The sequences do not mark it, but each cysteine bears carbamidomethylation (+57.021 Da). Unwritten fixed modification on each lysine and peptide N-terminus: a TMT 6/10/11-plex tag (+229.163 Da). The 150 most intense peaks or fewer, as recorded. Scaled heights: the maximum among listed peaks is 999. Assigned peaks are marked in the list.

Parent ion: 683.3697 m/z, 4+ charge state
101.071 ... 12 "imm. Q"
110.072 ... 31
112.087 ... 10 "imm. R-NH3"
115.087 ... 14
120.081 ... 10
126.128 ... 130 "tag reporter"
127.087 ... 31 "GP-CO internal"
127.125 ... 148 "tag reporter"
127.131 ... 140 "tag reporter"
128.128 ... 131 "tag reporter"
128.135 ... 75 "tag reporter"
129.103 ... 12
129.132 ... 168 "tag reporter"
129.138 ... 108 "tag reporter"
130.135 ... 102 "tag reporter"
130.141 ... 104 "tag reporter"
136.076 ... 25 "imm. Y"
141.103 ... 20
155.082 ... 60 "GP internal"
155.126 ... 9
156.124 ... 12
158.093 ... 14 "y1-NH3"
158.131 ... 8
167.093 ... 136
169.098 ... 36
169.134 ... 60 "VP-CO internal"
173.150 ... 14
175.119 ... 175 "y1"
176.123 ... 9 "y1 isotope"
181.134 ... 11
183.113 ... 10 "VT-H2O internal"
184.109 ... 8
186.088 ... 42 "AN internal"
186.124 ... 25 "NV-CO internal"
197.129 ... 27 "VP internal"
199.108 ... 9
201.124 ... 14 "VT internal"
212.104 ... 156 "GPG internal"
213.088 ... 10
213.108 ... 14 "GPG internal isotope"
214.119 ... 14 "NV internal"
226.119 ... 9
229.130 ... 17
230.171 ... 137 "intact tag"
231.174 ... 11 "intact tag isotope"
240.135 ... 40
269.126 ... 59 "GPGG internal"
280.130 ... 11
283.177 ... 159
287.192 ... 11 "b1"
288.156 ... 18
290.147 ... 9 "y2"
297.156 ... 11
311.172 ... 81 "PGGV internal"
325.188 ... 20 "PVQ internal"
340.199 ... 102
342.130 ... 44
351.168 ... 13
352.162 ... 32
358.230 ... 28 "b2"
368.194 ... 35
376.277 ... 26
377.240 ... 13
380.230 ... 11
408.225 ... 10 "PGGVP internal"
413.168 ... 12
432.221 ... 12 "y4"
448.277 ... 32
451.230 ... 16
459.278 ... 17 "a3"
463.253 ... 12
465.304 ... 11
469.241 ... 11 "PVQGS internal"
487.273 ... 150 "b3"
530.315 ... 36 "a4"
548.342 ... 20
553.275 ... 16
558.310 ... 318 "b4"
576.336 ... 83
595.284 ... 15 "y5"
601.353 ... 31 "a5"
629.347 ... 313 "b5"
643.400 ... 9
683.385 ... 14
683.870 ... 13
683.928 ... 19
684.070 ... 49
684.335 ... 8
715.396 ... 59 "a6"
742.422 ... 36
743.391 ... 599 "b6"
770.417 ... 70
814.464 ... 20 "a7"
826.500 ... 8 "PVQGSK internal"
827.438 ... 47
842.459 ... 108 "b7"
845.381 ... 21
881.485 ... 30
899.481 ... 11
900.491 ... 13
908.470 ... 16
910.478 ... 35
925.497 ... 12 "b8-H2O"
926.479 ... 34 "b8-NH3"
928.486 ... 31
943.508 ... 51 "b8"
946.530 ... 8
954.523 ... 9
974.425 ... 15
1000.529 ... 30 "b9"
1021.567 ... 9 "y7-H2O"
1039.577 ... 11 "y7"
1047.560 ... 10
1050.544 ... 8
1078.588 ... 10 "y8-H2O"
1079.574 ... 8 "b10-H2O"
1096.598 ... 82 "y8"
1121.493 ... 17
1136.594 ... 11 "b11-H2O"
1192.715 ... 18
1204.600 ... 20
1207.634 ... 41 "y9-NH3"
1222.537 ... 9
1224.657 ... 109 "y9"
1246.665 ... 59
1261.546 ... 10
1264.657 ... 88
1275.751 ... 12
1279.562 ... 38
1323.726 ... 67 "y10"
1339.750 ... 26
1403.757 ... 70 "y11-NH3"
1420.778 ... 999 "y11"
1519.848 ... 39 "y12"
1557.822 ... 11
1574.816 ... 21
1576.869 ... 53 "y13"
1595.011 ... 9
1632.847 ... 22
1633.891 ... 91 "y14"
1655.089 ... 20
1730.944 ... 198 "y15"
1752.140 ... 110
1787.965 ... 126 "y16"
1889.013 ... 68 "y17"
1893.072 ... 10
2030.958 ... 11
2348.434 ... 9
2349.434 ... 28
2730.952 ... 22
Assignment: GAEAANVTGPGGVPVQGSKYAADR
Estimated confidence: very strong
Modifications: only the fixed ones; Elemental formula: C112[13C]8H194N32[15N]2O38; Theoretical neutral mass: 2729.4502 Da; Explained intensity: 74%; Bond coverage: 21 of 23; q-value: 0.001; Source protein: Y-box-binding protein 1 (YBX1, P67809); Residues: 119-142; Species: Homo sapiens; Measured neutral mass: 2729.450 Da; Residues whose order the peaks leave open: S18-K19

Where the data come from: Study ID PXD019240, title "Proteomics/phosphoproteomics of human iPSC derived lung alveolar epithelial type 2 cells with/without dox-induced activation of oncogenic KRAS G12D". Sample organism: Homo sapiens. The sample: strain: iPSC line with NKX2-1 GFP and SFTPC tdTomato reporters; material: iPSC-derived alveolar epithelial type 2 cells; genotype: doxycycline-inducible KRAS G12D in AAVS1; extract: whole proteome; tmt mix: doxycycline vs vehicle. Proteins were cut into peptides with trypsin. Source instrument: Q Exactive HF-X. Charge deconvolution was applied to those fragments whose charge was readable.